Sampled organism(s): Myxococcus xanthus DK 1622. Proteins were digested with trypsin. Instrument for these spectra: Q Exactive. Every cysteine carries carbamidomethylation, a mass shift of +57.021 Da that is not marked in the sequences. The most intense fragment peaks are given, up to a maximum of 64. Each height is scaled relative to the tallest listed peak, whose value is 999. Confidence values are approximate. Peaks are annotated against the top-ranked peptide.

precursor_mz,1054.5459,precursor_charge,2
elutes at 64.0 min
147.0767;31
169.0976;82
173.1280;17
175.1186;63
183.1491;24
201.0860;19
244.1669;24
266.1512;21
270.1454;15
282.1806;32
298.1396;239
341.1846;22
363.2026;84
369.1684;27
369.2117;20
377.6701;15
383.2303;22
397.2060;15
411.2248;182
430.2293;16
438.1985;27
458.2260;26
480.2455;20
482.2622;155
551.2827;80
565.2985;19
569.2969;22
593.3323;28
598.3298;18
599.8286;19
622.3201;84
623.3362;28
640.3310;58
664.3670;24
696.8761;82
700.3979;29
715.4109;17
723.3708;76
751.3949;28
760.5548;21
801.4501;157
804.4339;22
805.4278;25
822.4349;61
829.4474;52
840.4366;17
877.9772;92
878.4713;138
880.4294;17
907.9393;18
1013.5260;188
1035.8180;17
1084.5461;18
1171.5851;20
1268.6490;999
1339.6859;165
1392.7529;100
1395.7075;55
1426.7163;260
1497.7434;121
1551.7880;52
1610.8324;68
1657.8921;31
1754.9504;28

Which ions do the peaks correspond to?
175.1186 y1 +R; 700.3979 y6; 801.4501 y7 +T; 1013.5260 y9 +PD; 1084.5461 y10 +A; 1171.5851 y11 +S; 1268.6490 y12 +P; 1339.6859 y13 +A; 1426.7163 y14 +S; 1497.7434 y15 +A; 1610.8324 y16 +L; 369.2117 b4; 840.4366 b9; 480.2455 b5-H2O; 593.3323 b6-H2O; 664.3670 b7-H2O; 751.3949 b8-H2O; 822.4349 b9-H2O; 173.1280 a2; 169.0976 internal PA; 201.0860 internal AE; 298.1396 internal PAE; 397.2060 internal VPAE; 411.2248 internal PAEL; 482.2622 internal PAELA

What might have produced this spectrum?
TVPAELASAPSAPDTPELSVR
Assignment confidence: 0.99

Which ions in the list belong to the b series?
b4 and b9.

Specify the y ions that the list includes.
y1, y6, y7, y9, y10, y11, y12, y13, y14, y15 and y16.

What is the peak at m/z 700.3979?
Peak m/z 700.3979 -> y6: the last 6 residues (PELSVR), charge 1+.